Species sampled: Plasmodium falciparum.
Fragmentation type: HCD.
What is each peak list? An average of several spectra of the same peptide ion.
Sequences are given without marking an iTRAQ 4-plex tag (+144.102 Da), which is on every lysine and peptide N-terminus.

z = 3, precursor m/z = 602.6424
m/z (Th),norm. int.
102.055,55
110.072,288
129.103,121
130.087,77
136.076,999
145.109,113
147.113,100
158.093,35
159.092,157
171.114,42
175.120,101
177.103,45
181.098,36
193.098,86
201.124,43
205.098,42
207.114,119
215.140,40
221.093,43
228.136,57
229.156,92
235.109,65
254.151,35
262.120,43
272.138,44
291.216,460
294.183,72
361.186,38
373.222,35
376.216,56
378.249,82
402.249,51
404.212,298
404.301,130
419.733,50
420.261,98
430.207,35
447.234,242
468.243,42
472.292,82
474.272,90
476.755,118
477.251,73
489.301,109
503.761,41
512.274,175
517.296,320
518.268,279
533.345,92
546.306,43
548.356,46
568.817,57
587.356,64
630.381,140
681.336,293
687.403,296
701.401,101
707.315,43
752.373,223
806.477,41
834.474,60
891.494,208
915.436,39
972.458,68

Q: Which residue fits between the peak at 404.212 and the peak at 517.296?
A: Between the peaks lies a gap of 113.084, matching leucine or isoleucine (L/I), for which the residue mass is 113.084.

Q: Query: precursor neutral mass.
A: The neutral mass is 1804.905 Da, from (m/z − 1.00728) × 3.

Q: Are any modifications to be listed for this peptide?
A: No, none.

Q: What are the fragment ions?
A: 175.12 [y1]; 447.23 [y4]; 518.27 [y5]; 681.34 [y6]; 752.37 [y7]; 915.44 [y8]; 972.46 [y9]; 468.24 [y13³⁺]; 404.21 [b3]; 517.30 [b4]; 630.38 [b5]; 687.40 [b6]; 834.47 [b7]; 891.49 [b8]; 158.09 [y1-NH3]; 272.14 [y2-NH3]; 430.21 [y4-NH3]; 376.22 [a3]; 489.30 [a4]; 806.48 [a7]; 171.11 [internal LG]; 177.10 [internal GF-CO]; 193.10 [internal GY-CO]; 205.10 [internal GF]; 207.11 [internal YA-CO]; 221.09 [internal GY]; 235.11 [internal YA]; 262.12 [internal GFG]; 136.08 [immonium Y]; 145.11 [cleaved tag]

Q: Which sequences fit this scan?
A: MGAILGFGYAYAGTNR
P(correct): 0.99
Not ruled out: none close